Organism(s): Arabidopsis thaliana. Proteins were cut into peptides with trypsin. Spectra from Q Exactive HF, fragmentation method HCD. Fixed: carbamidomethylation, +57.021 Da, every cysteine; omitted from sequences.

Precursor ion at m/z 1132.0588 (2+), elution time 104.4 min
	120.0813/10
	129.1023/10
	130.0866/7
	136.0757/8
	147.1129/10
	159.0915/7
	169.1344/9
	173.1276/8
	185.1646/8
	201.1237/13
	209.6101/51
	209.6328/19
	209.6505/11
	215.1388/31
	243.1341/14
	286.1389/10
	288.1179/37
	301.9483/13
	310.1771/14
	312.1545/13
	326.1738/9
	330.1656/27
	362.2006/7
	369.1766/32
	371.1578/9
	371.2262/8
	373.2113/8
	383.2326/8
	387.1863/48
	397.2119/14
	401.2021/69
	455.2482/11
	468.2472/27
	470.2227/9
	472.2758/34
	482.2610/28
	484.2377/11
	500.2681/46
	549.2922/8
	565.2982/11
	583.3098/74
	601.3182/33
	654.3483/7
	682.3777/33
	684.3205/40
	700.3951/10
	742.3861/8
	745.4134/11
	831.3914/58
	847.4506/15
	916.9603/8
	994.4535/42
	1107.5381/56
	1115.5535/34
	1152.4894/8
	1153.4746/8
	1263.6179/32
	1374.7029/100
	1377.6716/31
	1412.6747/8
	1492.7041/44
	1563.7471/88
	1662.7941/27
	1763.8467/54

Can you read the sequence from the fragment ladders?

In neutral form, the 2+ precursor at m/z 1132.0588 has a mass of 2262.103 Da.

From the C-terminus, the y series, with water plus one proton (19.018) as its origin:
y1 147.1129: +128.0951 = K
y2 310.1771: +163.0642 = Y
y3 397.2119: +87.0348 = S
y4 468.2472: +71.0353 = A
y6 684.3205: +216.0733 = possibly D + T, or E + S
y7 831.3914: +147.0709 = F
y8 994.4535: +163.0621 = Y
y9 1107.5381: +113.0846 = L/I
y11 1263.6179: +156.0798 = possibly G + V
y12 1377.6716: +114.0537 = N
y13 1492.7041: +115.0325 = D
y14 1563.7471: +71.0430 = A
y16 1763.8467: +200.0996 = possibly A + E, or L/I + S, or T + V
Interval from the last y ion to the full peptide (MH+): 499.26 = an open gap

In the b series, reading runs from the N-terminus and begins at a proton (1.007):
b2 215.1388: +214.1315 = possibly L/I + T
b3 330.1656: +115.0268 = D
b4 401.2021: +71.0365 = A
b5 500.2681: +99.0660 = V
b6 601.3182: +101.0501 = T
b7 700.3951: +99.0769 = V

Result: (214.1315 Da)DAVTVADN(156.0798 Da)LYF(216.0733 Da)ASYK, incomplete where a mass is shown. Any L could be I.

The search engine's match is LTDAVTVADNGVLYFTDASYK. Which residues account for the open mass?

Gap 214.1315 -> LT (214.132)
Gap 156.0798 -> GV (156.090)
Gap 216.0733 -> TD (216.075)
Peptide mass: 2262.106 Da (calculated).

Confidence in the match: 99%
Assigned peaks: y1 = 147.1129, y2 = 310.1771, y3 = 397.2119, y4 = 468.2472, y6 = 684.3205, y7 = 831.3914, y8 = 994.4535, y9 = 1107.5381, y11 = 1263.6179, y12 = 1377.6716, y13 = 1492.7041, y14 = 1563.7471, y15 = 1662.7941, y16 = 1763.8467, b2 = 215.1388, b3 = 330.1656, b4 = 401.2021, b5 = 500.2681, b6 = 601.3182, b7 = 700.3951, y1-H2O = 129.1023, y1-NH3 = 130.0866, b3-H2O = 312.1545, b5-H2O = 482.2610, b6-H2O = 583.3098, b7-H2O = 682.3777, a4 = 373.2113, a5 = 472.2758, int VT-CO = 173.1276, int VT = 201.1237, int DAV = 286.1389, int TDA = 288.1179, int TDAV = 387.1863, immonium F = 120.0813, immonium Y = 136.0757